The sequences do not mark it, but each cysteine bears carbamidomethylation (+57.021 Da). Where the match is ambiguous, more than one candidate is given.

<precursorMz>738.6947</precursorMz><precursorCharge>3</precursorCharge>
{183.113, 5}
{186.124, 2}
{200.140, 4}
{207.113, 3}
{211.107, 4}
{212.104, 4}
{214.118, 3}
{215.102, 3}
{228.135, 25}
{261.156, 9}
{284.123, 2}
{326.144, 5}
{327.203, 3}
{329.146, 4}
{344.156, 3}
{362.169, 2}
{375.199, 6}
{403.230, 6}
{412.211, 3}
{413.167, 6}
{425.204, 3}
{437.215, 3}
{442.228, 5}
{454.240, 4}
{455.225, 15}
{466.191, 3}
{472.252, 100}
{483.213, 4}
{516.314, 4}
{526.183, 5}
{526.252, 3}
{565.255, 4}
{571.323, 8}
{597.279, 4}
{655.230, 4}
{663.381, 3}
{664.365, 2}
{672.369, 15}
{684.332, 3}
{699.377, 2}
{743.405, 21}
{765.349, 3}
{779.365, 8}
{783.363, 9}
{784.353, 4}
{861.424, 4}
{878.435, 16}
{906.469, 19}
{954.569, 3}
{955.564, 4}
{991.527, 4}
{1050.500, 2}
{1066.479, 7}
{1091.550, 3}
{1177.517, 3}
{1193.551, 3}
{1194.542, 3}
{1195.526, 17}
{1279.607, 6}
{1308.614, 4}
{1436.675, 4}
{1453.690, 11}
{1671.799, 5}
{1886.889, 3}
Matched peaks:
186.124,internal-NV-CO
200.140,a2
211.107,b2-NH3
212.104,internal-PN
214.118,internal-NV
228.135,b2
261.156,y2
284.123,internal-PGE
326.144,internal-PNN
327.203,b3
375.199,y3
413.167,internal-PGEE
454.240,y4-H2O
455.225,y4-NH3
466.191,b4
472.252,y4
526.252,internal-PGEEI
565.255,b5
571.323,y5
672.369,y6
743.405,y7
765.349,b7-H2O
783.363,b7
906.469,y8
1066.479,b10
1177.517,b11-H2O
1195.526,b11
1308.614,b12
Peptide candidates: {"INVDVFAPGEEIYATVPNNK with an aluminium ion in place of three protons (+23.958 Da) (unlocalised)": "highly likely"}
Precursor neutral mass: 2213.062 Da

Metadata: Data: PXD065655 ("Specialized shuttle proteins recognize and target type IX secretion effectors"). Taxonomy: Flavobacterium johnsoniae. The proteins had been digested by trypsin. Instrument of acquisition: Q Exactive Plus. Note that fragments of known charge are reported as if singly charged.